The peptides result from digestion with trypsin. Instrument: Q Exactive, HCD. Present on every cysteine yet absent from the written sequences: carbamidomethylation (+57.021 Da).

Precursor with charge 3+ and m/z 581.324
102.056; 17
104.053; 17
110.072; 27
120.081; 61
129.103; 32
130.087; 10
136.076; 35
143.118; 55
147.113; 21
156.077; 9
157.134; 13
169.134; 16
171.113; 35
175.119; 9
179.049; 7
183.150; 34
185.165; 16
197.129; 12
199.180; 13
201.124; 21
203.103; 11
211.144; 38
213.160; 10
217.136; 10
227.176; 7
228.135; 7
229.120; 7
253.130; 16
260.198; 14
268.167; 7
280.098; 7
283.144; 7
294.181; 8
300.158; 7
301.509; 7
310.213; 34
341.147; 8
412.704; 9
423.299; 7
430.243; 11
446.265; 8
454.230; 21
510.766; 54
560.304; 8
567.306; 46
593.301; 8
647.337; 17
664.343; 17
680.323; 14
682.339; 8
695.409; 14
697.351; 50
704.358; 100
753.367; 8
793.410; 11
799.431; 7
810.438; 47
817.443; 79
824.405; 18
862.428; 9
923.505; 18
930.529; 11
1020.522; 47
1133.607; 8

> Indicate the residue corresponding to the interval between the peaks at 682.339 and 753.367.
Gap: 71.028 | Match: alanine (A) | Residue mass: 71.037

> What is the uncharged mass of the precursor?
1740.950 Da; that is (m/z − 1.00728) times 3.

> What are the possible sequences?
GLEPLVLPVAADHPASR [firm]

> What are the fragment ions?
102.056 = Imm-E, 110.072 = Imm-H, 143.118 = a2, 171.113 = b2, 175.119 = y1, 268.167 = internal PVA, 300.158 = b3, 310.213 = internal PLV, 412.704 = y8^2, 423.299 = internal PLVL, 430.243 = y4, 454.230 = internal PVAAD, 510.766 = y10^2, 567.306 = y5, 682.339 = y6, 753.367 = y7, 824.405 = y8, 1020.522 = y10, 1133.607 = y11

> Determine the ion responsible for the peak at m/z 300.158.
The peak at m/z 300.158 is assigned to b3, which represents the first 3 residues (GLE), charge 1+.

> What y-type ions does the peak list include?
y1, y4, y5, y6, y7, y8, y10 and y11.

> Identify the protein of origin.
Protoporphyrinogen oxidase (PPOX, A0A8V1AGW8, Gallus gallus), residues 79 to 95.